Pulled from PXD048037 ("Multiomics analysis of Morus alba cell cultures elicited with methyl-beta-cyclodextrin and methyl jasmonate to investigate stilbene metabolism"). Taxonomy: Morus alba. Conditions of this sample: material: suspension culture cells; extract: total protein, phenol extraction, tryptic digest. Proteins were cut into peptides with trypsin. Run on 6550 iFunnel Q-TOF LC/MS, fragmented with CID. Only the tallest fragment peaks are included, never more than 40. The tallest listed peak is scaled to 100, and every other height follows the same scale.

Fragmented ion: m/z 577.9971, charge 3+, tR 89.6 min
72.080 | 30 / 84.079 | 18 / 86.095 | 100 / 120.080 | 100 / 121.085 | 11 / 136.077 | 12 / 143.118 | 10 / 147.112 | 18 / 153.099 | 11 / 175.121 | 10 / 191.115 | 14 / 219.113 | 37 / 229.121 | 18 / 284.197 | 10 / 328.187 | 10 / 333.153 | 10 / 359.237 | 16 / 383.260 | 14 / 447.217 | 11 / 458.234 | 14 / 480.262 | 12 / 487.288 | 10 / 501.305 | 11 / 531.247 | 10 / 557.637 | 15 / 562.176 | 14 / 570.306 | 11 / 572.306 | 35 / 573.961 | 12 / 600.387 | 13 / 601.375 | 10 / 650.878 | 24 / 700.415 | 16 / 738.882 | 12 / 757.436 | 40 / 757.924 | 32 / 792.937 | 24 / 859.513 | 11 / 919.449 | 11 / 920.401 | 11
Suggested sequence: FANVDIVDEIIKLDK, probability 90%
Mods: none; Elemental formula: C79H130N18O25; Calculated mass: 1730.9455 Da; Precursor mass error: +13.9 ppm; Matched intensity: 61%; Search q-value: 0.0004; Measured neutral mass: 1730.969 Da; Stretches of unproven order: D5-V7, D8-D14
Marked peaks: imm(L/I) at 86.095, imm(F) at 120.080, y13(2+) at 757.436, b2 at 219.113, prec-NH3(3+) at 572.306, imm(V) at 72.080, y14(2+) at 792.937, y11(2+) at 650.878, y1 at 147.112, internal DI at 229.121, y12(2+) at 700.415, a2 at 191.115, imm(F) iso1 at 121.085, y8(2+) at 487.288, internal VDI at 328.187, b3 at 333.153